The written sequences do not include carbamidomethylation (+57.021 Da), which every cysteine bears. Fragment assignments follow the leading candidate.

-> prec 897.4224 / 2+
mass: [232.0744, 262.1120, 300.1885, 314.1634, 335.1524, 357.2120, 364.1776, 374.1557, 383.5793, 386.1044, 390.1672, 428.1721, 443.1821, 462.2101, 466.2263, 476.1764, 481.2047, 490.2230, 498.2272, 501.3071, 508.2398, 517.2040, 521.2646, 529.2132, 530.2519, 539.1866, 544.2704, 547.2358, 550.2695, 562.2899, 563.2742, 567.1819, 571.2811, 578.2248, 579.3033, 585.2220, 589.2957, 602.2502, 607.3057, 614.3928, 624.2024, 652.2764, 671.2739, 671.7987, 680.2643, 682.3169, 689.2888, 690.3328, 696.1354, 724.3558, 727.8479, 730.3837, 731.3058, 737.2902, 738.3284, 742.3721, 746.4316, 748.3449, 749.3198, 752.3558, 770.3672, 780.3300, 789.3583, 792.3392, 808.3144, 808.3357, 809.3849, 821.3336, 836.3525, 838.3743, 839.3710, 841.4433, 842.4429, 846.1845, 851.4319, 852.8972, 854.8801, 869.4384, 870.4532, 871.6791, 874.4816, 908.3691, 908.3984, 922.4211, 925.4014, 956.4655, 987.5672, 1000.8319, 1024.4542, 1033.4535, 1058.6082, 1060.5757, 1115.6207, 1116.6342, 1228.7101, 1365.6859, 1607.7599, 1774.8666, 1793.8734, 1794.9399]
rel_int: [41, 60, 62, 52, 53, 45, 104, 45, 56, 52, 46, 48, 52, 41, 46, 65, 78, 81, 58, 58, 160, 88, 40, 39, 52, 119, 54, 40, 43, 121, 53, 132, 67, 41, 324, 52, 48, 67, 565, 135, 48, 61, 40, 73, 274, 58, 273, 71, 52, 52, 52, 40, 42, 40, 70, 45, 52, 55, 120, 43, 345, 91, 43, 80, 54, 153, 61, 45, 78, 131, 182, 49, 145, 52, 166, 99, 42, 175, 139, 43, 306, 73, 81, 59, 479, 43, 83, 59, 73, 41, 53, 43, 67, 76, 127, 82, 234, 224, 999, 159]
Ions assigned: 498.2272 = y4, 838.3743 = y8, 925.4014 = y9, 1024.4542 = y10, 508.2398 = b5, 607.3057 = b6, 770.3672 = b7, 869.4384 = b8, 956.4655 = b9, 481.2047 = y4-NH3, 821.3336 = y8-NH3, 908.3691 = y9-NH3, 490.2230 = b5-H2O, 589.2957 = b6-H2O, 752.3558 = b7-H2O, 851.4319 = b8-H2O, 742.3721 = a7, 841.4433 = a8, 357.2120 = internal LSGV, 602.2502 = internal PDGAFN
Best candidate: SYLSGVYVSPDGAFNFA
Estimated confidence: 0.90
Modifications: none; Formula: C84H116N18O26; Mass error: -0.3 ppm; Share of listed intensity explained: 26%; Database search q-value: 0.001; Observed mass: 1792.830 Da; Specificity: one end was not made by the enzyme; Residues whose order the peaks leave open: S1-G5, P10-A13, F14-A17

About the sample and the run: The digesting enzyme was trypsin.